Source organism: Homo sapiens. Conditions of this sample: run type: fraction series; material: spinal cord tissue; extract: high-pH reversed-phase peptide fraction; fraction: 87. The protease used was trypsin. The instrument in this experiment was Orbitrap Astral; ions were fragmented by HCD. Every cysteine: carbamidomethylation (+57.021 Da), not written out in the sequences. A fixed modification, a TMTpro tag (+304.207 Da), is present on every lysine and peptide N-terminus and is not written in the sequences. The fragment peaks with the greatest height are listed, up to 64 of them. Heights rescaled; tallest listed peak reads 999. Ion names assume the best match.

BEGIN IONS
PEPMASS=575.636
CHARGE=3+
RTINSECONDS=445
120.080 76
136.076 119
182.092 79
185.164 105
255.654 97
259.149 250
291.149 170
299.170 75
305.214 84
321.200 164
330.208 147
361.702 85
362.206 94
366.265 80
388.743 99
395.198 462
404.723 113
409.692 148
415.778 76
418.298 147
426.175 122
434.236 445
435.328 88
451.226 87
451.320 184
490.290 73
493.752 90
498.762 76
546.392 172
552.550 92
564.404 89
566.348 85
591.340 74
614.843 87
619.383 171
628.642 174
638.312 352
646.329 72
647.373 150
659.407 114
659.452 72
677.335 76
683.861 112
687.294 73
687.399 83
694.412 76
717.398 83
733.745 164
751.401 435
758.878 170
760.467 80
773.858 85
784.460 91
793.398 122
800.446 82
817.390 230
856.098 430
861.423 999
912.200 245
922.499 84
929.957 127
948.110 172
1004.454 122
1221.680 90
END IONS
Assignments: 434.236 -> y4+ | 677.335 -> y6+ +WG | 861.423 -> y8+ +PS | 646.329 -> y12++ | 638.312 -> b3+ +EM(ox)G | 751.401 -> b4+ +I | 687.399 -> b4-CH4SO+ | 305.214 -> tag ion
Peptide call: EM(ox)GIIPSWGGTTR (99%)
Modified residues: oxidation on M2
Share of listed intensity explained: 26%
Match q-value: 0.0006
Protein match: Ethylmalonyl-CoA decarboxylase (ECHDC1, Q9NTX5)
Protein positions: 186-198
Residues whose order the peaks leave open: M2-G3, P6-S7, W8-G9, G10-R13